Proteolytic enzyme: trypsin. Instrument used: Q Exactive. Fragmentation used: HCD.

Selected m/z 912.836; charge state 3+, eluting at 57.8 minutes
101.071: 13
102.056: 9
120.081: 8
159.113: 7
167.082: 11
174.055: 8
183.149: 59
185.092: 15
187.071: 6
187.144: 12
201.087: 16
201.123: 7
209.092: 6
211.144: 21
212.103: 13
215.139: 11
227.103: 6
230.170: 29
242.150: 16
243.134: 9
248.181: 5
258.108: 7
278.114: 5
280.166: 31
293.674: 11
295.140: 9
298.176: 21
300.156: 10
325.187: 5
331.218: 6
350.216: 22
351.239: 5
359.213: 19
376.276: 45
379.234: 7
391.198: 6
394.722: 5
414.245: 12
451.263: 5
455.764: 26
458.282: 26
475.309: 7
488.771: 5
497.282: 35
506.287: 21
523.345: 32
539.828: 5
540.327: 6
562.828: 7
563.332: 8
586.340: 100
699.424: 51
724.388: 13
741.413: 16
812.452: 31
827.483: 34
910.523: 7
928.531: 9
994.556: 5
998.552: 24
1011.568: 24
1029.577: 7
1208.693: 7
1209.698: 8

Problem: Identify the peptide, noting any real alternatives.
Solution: [TMT6plex]-EVQLQTTIEGAEPISVAW[Dioxidation]FK[TMT6plex]
Confidence: good
Other possibilities: none

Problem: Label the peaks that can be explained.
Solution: b3 586.34, internal PI-CO 183.15, b4 699.42, y1 376.28, b5 827.48, y2 523.35, y4 812.45, internal PIS-H2O 280.17, whole tag 230.17, b2 458.28, y6 998.55, b7-H2O 1011.57, internal PIS 298.18, internal PI 211.14, b1 359.21, y3 741.41, internal AE 201.09, internal QL 242.15, y3-NH3 724.39, imm Q 101.07, internal TI-CO 187.14, internal TI 215.14, internal IEG 300.16, internal IE 243.13, b6 928.53, imm E 102.06, imm F 120.08, y8 M+1 1209.70, internal EGA 258.11, y8 1208.69, b6-H2O 910.52, b7 1029.58, internal IS 201.12, internal EG 187.07, a1 331.22, internal EP-H2O 209.09, internal EP 227.10

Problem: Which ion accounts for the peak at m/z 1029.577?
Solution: The peak at m/z 1029.577 is assigned to b7, which represents the first 7 residues (EVQLQTT), charge 1+.

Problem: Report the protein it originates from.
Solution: Titin (Ttn, A2ASS6), residues 8396 to 8415.

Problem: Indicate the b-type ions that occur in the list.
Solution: b1, b2, b3, b4, b5, b6 and b7.